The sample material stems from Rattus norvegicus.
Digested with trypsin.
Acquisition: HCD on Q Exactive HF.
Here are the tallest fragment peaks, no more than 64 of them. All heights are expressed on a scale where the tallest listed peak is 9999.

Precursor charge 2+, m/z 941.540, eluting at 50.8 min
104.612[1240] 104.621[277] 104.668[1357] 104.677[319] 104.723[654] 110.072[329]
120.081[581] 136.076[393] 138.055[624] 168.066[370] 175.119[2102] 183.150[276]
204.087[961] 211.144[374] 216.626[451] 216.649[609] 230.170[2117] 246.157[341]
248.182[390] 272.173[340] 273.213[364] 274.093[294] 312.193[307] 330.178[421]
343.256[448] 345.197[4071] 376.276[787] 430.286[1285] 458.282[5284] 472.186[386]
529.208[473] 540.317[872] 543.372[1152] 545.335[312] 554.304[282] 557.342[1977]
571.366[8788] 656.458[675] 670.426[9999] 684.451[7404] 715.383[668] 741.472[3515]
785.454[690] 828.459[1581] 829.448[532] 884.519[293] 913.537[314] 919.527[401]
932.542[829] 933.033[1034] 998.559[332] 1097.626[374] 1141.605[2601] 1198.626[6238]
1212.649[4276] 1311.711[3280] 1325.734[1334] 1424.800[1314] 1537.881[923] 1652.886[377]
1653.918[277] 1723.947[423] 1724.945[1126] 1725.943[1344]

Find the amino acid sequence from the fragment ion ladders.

The 2+ precursor ion, m/z 941.540, has neutral mass 1881.065 Da.

y series read C-terminus first; origin at water plus a proton (19.018):
y1 175.119: +156.101 = R
y2 246.157: +71.038 = A
y 557.342: +311.185 = an unread stretch
y 670.426: +113.084 = L/I
y 785.454: +115.028 = D
y 884.519: +99.065 = V
y 1141.605: +257.086 = a gap that may be C(+57.02) + P, or E + Q (this step gives no order)
y 1198.626: +57.021 = G
y 1311.711: +113.085 = L/I
y 1424.800: +113.089 = L/I
y 1537.881: +113.081 = L/I
Spacing between the final y ion and MH+: 344.19 = D with the terminal +229.16

b ions, from the N-terminus, starting at a proton (1.007):
b1 345.197: +344.190 = D with the terminal +229.16
b2 458.282: +113.085 = L/I
b3 571.366: +113.084 = L/I
b4 684.451: +113.085 = L/I
b5 741.472: +57.021 = G
b7 998.559: +257.087 = a gap that may be C(+57.02) + P, or E + Q (this step gives no order)
b8 1097.626: +99.067 = V
b9 1212.649: +115.023 = D
b10 1325.734: +113.085 = L/I

What the steps support is [+229.1629]-DLLLG[gap 257.087]VDL[gap 311.185]AR; they leave the rest open. Each L may be isoleucine.

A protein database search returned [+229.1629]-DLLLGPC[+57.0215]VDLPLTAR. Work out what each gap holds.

The gap of 257.087 is PC[+57.0215], calculated 257.083.
The gap of 311.185 is PLT, calculated 311.185.
Peptide mass: 1881.060 Da (calculated).

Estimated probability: 0.99
What each peak is:
175.119: y1
246.157: y2
557.342: y5
670.426: y6
785.454: y7
884.519: y8
1141.605: y10
1198.626: y11
1311.711: y12
1424.800: y13
1537.881: y14
345.197: b1
458.282: b2
571.366: b3
684.451: b4
741.472: b5
998.559: b7
1097.626: b8
1212.649: b9
1325.734: b10
330.178: y3-17
540.317: y5-17
430.286: a2
543.372: a3
656.458: a4
932.542: precursor-18(2+)
933.033: precursor-17(2+)
183.150: int(LP-28)
211.144: int(LP)
312.193: int(PLT)
472.186: int(PC[+57.0215]VD)
230.170: intact tag